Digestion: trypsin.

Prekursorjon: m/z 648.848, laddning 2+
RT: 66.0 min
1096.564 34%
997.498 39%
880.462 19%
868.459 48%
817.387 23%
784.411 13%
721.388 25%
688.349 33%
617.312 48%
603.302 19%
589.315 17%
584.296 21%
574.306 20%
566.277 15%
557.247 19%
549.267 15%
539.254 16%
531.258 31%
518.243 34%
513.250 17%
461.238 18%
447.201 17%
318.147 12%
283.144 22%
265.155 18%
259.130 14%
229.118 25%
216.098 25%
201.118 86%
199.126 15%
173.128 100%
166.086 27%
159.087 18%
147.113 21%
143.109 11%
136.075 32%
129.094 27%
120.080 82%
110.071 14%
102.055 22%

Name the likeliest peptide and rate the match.
SIVEFFLNEAK, 99%

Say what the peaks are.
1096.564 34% y9
997.498 39% y8
880.462 19% ?
868.459 48% y7
817.387 23% ?
784.411 13% ?
721.388 25% y6
688.349 33% ?
617.312 48% ?
603.302 19% ?
589.315 17% ?
584.296 21% ?
574.306 20% ?
566.277 15% ?
557.247 19% ?
549.267 15% ?
539.254 16% ?
531.258 31% ?
518.243 34% ?
513.250 17% ?
461.238 18% y4
447.201 17% ?
318.147 12% ?
283.144 22% ?
265.155 18% ?
259.130 14% ?
229.118 25% ?
216.098 25% ?
201.118 86% ?
199.126 15% ?
173.128 100% a2
166.086 27% ?
159.087 18% ?
147.113 21% y1
143.109 11% ?
136.075 32% ?
129.094 27% ?
120.080 82% immonium F
110.071 14% ?
102.055 22% immonium E

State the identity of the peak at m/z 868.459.
The peak at m/z 868.459 is the ion y7, which here means the last 7 residues (FFLNEAK), charge 1+.

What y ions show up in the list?
y1, y4, y6, y7, y8 and y9.

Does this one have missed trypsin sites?
The peptide contains none.